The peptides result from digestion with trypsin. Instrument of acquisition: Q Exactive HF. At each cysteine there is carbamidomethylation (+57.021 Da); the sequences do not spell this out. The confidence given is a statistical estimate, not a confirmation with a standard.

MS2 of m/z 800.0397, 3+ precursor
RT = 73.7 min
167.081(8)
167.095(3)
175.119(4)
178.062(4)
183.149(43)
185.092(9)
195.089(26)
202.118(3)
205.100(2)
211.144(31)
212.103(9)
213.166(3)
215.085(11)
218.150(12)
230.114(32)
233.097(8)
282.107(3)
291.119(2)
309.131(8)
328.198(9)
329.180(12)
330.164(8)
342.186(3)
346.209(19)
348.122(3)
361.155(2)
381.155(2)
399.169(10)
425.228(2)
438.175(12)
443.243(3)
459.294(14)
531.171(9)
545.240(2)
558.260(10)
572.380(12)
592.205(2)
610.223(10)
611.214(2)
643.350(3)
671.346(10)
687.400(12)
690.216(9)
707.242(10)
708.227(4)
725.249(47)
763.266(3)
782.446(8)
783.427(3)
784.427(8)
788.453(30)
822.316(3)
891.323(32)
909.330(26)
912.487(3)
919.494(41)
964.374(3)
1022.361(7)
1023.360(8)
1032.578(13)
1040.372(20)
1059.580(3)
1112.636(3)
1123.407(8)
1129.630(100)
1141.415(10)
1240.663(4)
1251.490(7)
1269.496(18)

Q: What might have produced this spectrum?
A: GHNEGDDPSMTQPLMTDLIQAK
Assignment confidence: 99%
Alternative assignments: none in contention

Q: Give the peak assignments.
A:
- internal-PS-H2O, 167.081
- a2, 167.095
- internal-PL-CO, 183.149
- internal-PS, 185.092
- b2, 195.089
- internal-TQ-CO, 202.118
- internal-MT-CO, 205.100
- internal-PL, 211.144
- internal-TQ-H2O, 212.103
- internal-MT-H2O, 215.085
- y2, 218.150
- internal-TQ, 230.114
- internal-MT, 233.097
- b3-H2O, 291.119
- b3, 309.131
- y3-H2O, 328.198
- y3-NH3, 329.180
- internal-TDL, 330.164
- internal-PLM, 342.186
- y3, 346.209
- internal-MTD, 348.122
- internal-MTQ, 361.155
- internal-HNE, 381.155
- b4, 438.175
- y4, 459.294
- internal-PSMTQ, 545.240
- internal-PLMTD, 558.260
- y5, 572.380
- b6-H2O, 592.205
- b6, 610.223
- internal-PLMTDL, 671.346
- y6, 687.400
- b7-H2O, 707.242
- b7-NH3, 708.227
- b7, 725.249
- y7, 788.453
- b9-H2O, 891.323
- b9, 909.330
- y8, 919.494
- b10-H2O, 1022.361
- b10-NH3, 1023.360
- y9, 1032.578
- b10, 1040.372
- b11-H2O, 1123.407
- y10, 1129.630
- b11, 1141.415
- y11-NH3, 1240.663
- b12, 1269.496

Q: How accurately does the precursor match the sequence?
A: m/z (calc) = 800.0386; error = +1.3 ppm.

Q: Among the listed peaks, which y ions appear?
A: y2, y3, y4, y5, y6, y7, y8, y9 and y10.